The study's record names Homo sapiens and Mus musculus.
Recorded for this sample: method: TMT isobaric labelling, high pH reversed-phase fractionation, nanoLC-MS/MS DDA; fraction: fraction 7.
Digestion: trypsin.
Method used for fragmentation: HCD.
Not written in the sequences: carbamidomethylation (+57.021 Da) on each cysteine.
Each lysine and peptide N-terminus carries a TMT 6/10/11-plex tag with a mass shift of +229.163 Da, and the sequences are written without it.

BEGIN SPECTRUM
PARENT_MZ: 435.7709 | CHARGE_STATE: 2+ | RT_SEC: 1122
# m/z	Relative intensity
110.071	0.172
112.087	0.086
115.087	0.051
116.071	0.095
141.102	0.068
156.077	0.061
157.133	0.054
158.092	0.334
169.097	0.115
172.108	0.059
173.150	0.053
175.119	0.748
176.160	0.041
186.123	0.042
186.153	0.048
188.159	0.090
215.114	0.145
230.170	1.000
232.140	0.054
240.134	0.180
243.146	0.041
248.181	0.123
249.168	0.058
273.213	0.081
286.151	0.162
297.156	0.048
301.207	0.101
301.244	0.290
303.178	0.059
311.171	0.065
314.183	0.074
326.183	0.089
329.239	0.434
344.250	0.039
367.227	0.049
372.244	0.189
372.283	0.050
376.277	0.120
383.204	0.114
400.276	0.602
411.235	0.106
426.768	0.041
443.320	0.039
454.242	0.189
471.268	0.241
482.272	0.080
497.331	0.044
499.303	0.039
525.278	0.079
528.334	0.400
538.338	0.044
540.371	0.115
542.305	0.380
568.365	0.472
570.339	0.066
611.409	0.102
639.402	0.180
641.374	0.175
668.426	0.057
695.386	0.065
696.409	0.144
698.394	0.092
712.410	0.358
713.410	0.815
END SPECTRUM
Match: VAPAAGR
Certainty: 98%
Monoisotopic mass: 869.5286 Da | Organism: Mus musculus
Explained peaks:
112.087	immonium R-NH3
141.102	internal AP-CO
158.092	y1-NH3
169.097	internal AP
175.119	y1
215.114	y2-NH3
230.170	whole tag
232.140	y2
240.134	internal APA
286.151	y3-NH3
297.156	internal PAAG
301.244	a1
303.178	y3
311.171	internal APAA
329.239	b1
372.283	a2
400.276	b2
426.768	precursor-H2O(2+)
454.242	y5-NH3
471.268	y5
497.331	b3
525.278	y6-NH3
540.371	a4
542.305	y6
568.365	b4
611.409	a5
639.402	b5